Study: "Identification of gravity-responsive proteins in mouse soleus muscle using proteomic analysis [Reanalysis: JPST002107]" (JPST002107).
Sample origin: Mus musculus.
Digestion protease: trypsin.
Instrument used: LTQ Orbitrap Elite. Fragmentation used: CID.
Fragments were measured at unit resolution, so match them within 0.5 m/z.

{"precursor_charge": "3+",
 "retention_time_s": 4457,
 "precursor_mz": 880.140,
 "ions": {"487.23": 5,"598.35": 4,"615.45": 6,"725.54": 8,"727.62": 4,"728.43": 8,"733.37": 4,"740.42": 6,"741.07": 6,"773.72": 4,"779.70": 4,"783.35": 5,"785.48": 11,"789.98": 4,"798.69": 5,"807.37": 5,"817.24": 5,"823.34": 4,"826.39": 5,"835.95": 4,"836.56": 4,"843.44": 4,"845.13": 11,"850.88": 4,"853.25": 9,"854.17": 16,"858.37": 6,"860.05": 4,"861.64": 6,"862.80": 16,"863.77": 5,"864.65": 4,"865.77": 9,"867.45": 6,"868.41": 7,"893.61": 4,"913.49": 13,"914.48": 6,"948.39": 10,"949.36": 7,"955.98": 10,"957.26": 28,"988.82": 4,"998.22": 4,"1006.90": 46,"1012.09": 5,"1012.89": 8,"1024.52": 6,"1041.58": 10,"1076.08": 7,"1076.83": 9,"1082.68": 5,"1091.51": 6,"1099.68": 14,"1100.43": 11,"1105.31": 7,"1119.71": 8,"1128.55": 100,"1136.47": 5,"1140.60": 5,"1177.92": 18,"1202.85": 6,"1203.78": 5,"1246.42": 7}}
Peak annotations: [(487.23, "y5"), (615.45, "y6 +Q"), (728.43, "y7 +L"), (913.49, "y9 +GQ"), (1041.58, "y10 +Q"), (1140.60, "y11 +V"), (835.95, "y16 2+"), (957.26, "y18 2+ +QN"), (1006.90, "y19 2+ +V"), (1099.68, "y20 2+ +W"), (1128.55, "y21 2+ +G"), (1177.92, "y22 2+ +V"), (725.54, "b7"), (862.80, "b16 2+"), (955.98, "b18 2+ +GQ"), (1012.09, "b19 2+ +L"), (1076.08, "b20 2+ +Q"), (1024.52, "y10-NH3"), (854.17, "b16-H2O 2+"), (785.48, "y15 2+ or y22 3+"), (914.48, "y9 M+1")]
Ranking:
1. LGLVGWVQNTDRGTVQGQLQGPVSK at M+1 (70%)
2. LGLVGWVQN[Deamidated]TDRGTVQGQLQGPVSK (15%)
3. something else (15%)
Precursor neutral mass: 2637.398 Da (M+1 peak)